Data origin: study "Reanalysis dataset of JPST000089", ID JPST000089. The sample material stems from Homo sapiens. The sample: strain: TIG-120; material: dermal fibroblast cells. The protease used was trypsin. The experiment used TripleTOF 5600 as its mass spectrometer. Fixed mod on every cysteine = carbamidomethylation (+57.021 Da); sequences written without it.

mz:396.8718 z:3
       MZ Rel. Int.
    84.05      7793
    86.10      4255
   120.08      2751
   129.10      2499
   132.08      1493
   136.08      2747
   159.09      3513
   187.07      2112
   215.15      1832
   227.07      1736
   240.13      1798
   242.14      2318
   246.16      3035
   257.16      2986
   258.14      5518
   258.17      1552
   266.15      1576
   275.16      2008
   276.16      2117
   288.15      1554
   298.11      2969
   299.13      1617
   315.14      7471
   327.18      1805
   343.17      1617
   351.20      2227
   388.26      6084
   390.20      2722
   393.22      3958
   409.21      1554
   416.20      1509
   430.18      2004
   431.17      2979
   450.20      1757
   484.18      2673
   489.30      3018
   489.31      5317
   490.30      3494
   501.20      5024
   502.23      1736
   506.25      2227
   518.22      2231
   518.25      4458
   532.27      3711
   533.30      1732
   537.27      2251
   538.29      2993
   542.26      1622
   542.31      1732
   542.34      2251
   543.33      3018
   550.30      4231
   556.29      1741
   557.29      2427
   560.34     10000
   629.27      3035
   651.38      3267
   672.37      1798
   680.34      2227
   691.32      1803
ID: WQDAQATLQK
Certainty: 98%
Mods: none; Calculated mass: 1187.5935 Da; Mass error: +0.1 ppm; Cleavages seen: 6 of 9; Measured neutral mass: 1187.594 Da
Fragment assignments: 84.05: imm(Q-NH3), 86.10: imm(L/I), 129.10: y1-H2O, 159.09: imm(W), 257.16: y2-H2O, 258.14: y2-NH3, 298.11: b2-NH3, 315.14: b2, 388.26: y3, 430.18: b3, 484.18: b4-NH3, 489.30: y4, 501.20: b4, 542.34: y5-H2O, 543.33: y5-NH3, 560.34: y5, 629.27: b5